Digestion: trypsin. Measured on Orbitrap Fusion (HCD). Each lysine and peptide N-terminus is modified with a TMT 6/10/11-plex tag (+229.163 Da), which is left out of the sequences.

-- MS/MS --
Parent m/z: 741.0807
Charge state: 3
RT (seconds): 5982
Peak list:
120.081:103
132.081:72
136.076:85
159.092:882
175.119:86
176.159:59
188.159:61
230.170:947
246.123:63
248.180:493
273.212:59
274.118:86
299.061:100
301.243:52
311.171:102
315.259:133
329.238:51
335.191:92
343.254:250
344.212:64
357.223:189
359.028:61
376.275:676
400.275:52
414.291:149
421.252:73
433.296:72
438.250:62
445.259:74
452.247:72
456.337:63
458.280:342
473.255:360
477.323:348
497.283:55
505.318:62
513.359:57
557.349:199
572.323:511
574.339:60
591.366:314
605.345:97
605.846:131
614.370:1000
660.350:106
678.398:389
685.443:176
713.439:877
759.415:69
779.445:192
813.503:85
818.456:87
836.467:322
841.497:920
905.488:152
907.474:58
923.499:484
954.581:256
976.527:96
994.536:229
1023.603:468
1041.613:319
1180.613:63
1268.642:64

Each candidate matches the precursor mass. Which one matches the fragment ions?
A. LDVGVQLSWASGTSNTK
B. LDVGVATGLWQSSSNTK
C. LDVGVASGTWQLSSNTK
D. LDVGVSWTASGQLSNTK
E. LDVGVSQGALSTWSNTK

Result: A, LDVGVQLSWASGTSNTK. The matched b and y ions number 17 for A, 9 for B, 9 for C, 9 for D and 9 for E.

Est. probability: 0.99
Peak annotations: y1+ = 376.275, y2+ = 477.323, y3+ = 591.366, y4+ = 678.398, y5+ = 779.445, y6+ = 836.467, y7+ = 923.499, y8+ = 994.536, y9+ = 1180.613, b1+ = 343.254, b2+ = 458.280, b3+ = 557.349, b4+ = 614.370, b5+ = 713.439, b6+ = 841.497, b7+ = 954.581, b8+ = 1041.613, y3-NH3+ = 574.339, y6-H2O+ = 818.456, y7-H2O+ = 905.488, y8-H2O+ = 976.527, b8-H2O+ = 1023.603, a1+ = 315.259, a5+ = 685.443, a6+ = 813.503, internal SW-CO = 246.123, internal SW = 274.118, W immonium = 159.092, intact tag = 230.170